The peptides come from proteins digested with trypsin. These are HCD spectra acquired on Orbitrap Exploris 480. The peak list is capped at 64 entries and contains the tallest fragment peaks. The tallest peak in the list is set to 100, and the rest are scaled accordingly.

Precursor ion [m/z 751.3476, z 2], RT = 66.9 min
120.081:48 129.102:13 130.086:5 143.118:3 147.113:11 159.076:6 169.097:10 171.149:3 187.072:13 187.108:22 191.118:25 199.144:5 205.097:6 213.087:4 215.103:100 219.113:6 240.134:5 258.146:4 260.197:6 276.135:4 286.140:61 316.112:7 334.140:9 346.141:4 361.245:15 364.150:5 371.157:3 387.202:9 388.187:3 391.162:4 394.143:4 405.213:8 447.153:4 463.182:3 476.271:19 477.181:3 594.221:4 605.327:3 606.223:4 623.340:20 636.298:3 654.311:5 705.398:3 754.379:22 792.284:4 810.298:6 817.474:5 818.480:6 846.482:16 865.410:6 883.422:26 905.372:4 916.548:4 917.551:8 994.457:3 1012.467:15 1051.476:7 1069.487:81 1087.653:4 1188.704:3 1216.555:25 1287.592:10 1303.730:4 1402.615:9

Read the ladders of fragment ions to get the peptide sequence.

The precursor m/z of 751.3476 at charge 2+ translates to a neutral mass of 1500.681 Da.

y series | from C-terminus | start H2O + H+ (19.018):
y1 147.113: +128.095 = K
y2 260.197: +113.084 = L/I
y3 361.245: +101.048 = T
y4 476.271: +115.026 = D
y5 623.340: +147.069 = F
y6 754.379: +131.039 = M
y7 883.422: +129.043 = E
y8 1012.467: +129.045 = E
y9 1069.487: +57.020 = G
y10 1216.555: +147.068 = F
y11 1287.592: +71.037 = A
y12 1402.615: +115.023 = D
MH+ exceeds the last y ion by 99.07, corresponding to V

b ions in order from the N-terminus, measured from a proton (1.007):
b2 215.103: +214.096 = possibly D + V (order not shown)
b3 286.140: +71.037 = A

Calculated mass 1500.681 Da; matched peptide VDAFGEEMFDTIK. These steps cannot tell L from I.

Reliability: 0.99
Peak identities: 120.08 immonium F, 129.10 y1-H2O, 130.09 y1-NH3, 147.11 y1, 159.08 internal DA-CO, 187.07 internal DA, 187.11 a2, 191.12 internal AF-CO, 205.10 internal FG, 215.10 b2, 219.11 internal AF, 258.15 a3, 260.20 y2, 276.14 internal AFG, 286.14 b3, 316.11 internal GEE, 334.14 internal DAF, 346.14 internal FDT-H2O, 361.25 y3, 364.15 internal FDT, 391.16 internal DAFG, 394.14 internal MFD, 447.15 internal GEEM, 463.18 internal FGEE, 476.27 y4, 605.33 y5-H2O, 623.34 y5, 754.38 y6, 865.41 y7-H2O, 883.42 y7, 994.46 y8-H2O, 1012.47 y8, 1051.48 y9-H2O, 1069.49 y9, 1216.56 y10, 1287.59 y11, 1402.62 y12